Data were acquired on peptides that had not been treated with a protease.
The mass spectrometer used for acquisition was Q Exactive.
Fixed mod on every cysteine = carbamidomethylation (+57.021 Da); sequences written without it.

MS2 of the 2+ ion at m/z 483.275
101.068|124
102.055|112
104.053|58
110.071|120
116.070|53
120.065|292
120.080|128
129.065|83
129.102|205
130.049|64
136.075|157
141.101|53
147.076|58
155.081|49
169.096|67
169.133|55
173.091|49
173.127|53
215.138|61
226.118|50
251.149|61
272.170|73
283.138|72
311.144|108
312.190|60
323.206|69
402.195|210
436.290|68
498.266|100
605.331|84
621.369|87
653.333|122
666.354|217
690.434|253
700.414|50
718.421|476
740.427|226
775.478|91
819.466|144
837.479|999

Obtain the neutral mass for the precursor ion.
A neutral mass of 964.535 Da follows from (m/z − 1.00728) × 2.

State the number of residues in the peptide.
A total of 11 residues.

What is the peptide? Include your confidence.
GAPPKIPGGAT
Match confidence: almost certain

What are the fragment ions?
- y9, 837.479
- b8, 718.421
- y1, 120.065
- y8, 740.427
- y5, 402.195
- y9-H2O, 819.466
- y1-H2O, 102.055
- b2, 129.065
- internal-PGGA, 283.138
- internal-PPK, 323.206
- internal-PPKI, 436.290
- internal-AP, 169.096
- internal-AP-CO, 141.101
- b3, 226.118
- b8-H2O, 700.414
- internal-PG, 155.081
- y2-H2O, 173.091

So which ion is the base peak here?
Identity of m/z 837.479: y9 - the last 9 residues (PPKIPGGAT), charge 1+.

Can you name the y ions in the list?
y1, y5, y8 and y9.

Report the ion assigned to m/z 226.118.
Ion b3 is the peak at m/z 226.118: the first 3 residues (GAP), charge 1+.